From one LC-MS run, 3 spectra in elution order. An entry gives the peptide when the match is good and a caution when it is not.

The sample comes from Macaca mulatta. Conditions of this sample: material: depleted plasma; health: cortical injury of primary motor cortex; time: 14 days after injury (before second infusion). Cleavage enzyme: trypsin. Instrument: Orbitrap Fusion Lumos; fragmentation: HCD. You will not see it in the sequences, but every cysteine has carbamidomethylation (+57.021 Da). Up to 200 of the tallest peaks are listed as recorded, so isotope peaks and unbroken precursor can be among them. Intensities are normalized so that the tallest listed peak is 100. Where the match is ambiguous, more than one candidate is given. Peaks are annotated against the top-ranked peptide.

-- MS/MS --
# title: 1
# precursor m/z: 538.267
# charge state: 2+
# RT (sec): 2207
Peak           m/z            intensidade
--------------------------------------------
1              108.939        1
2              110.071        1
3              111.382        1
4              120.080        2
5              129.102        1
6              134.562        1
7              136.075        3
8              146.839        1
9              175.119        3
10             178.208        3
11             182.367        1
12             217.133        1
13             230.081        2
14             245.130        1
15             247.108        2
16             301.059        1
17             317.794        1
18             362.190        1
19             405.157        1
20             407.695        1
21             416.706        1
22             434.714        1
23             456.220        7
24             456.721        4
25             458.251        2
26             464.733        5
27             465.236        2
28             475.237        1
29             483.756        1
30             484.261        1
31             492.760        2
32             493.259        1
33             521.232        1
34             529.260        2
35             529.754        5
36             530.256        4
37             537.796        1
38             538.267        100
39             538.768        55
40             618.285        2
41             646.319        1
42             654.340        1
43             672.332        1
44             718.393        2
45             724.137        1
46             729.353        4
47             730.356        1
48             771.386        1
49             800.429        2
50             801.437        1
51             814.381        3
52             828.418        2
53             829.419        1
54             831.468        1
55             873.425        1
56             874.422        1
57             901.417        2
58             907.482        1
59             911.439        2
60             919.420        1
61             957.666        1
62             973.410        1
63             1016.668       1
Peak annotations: 175.119 y1 +R, 458.251 y3 +PW, 464.733 y7(2+), 245.130 b2 +FP, 405.157 b3 +C, 618.285 b5 +GR, 901.417 b7 +PW, 654.340 y5-NH3, 814.381 y6-NH3, 407.695 y6-NH3(2+), 911.439 y7-NH3, 456.220 y7-NH3(2+), 217.133 a2, 873.425 a7, 529.260 parent-H2O(2+), 529.754 parent-NH3(2+), 538.267 parent(2+), 120.080 imm. F, 456.721 y7-NH3(2+) 13C, 465.236 y7(2+) 13C, 530.256 parent-NH3(2+) 13C, 538.768 parent(2+) 13C, 874.422 a7 13C
Interpretation: FPCGRPWR
Certainty: tentative, 60%

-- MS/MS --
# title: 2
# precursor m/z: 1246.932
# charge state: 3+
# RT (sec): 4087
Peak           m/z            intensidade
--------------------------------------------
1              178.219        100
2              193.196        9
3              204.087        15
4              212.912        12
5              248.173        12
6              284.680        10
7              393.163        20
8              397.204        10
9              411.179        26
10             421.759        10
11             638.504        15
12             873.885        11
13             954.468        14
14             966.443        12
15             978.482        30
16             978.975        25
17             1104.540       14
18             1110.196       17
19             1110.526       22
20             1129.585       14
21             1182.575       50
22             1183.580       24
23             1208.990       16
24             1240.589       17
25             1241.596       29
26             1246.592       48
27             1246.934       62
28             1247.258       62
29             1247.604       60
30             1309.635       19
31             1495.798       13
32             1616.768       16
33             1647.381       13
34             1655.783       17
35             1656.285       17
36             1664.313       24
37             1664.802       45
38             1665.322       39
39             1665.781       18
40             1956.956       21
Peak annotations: none made
Interpretation: unknown

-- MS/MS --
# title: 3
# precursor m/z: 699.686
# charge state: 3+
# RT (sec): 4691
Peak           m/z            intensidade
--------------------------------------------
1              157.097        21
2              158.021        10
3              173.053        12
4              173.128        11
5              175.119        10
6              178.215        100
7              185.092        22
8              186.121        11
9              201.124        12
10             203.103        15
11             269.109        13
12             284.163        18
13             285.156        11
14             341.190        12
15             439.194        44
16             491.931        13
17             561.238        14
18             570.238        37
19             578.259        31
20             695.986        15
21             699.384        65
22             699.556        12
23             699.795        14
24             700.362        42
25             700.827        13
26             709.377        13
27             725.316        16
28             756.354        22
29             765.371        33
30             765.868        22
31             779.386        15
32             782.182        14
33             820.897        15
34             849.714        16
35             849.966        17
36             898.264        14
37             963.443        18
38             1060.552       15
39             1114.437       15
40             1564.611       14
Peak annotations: none made
Interpretation: unassigned